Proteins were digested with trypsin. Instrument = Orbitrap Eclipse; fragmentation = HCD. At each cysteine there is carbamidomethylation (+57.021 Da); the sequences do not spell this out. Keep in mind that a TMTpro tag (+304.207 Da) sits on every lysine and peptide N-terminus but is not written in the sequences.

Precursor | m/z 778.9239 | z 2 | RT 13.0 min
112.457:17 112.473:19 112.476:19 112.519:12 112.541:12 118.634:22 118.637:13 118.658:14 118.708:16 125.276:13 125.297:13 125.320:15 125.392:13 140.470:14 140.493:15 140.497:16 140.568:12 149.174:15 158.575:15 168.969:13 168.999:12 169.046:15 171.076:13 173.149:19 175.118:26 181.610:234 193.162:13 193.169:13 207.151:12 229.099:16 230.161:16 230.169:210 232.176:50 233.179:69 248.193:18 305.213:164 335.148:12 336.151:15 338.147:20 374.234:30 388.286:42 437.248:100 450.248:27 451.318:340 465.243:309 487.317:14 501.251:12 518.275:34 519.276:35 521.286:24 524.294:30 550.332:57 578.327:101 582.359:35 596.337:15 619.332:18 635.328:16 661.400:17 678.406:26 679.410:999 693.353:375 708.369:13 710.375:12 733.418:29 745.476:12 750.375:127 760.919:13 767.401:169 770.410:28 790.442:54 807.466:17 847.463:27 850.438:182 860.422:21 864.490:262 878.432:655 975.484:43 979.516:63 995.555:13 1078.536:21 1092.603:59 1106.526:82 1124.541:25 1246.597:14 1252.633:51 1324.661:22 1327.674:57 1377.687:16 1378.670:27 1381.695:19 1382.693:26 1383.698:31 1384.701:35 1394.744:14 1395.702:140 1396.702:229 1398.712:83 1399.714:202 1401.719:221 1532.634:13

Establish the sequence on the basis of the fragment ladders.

The precursor, m/z 778.9239 with charge state 2+, has neutral mass 1555.833 Da.

The y ions, taken from the C-terminus, build up from water plus a proton (19.018):
y1 451.318: +432.300 = K(+304.21)
y2 582.359: +131.041 = M
y3 679.410: +97.051 = P
y4 807.466: +128.056 = Q
y5 864.490: +57.024 = G
y6 979.516: +115.026 = D
y7 1092.603: +113.087 = L/I
Interval from the last y ion to the full peptide (MH+): 464.24 = C(+57.02) with the terminal +304.21

With a proton (1.007) as the starting point, the b ladder from the N-terminus reads:
b1 465.243: +464.236 = C(+57.02) with the terminal +304.21
b2 578.327: +113.084 = L/I
b3 693.353: +115.026 = D
b4 750.375: +57.022 = G
b5 878.432: +128.057 = Q
b6 975.484: +97.052 = P
b7 1106.526: +131.042 = M
Subtracting water and the last b ion from MH+: 432.30 = K(+304.21)

matched_peptide = CLDGQPMK; calculated_mass = 1555.835 Da. The masses do not tell L from I, so that choice is not read from the ladders.

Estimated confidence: 0.99
Peak annotations: 229.099: int. PM, 305.213: intact tag, 437.248: a1, 451.318: y1, 465.243: b1, 550.332: a2, 578.327: b2, 582.359: y2, 661.400: y3-H2O, 679.410: y3, 693.353: b3, 750.375: b4, 770.410: precursor-NH3^2, 790.442: y4-NH3, 807.466: y4, 847.463: y5-NH3, 850.438: a5, 860.422: b5-H2O, 864.490: y5, 878.432: b5, 975.484: b6, 979.516: y6, 1078.536: a7, 1092.603: y7, 1106.526: b7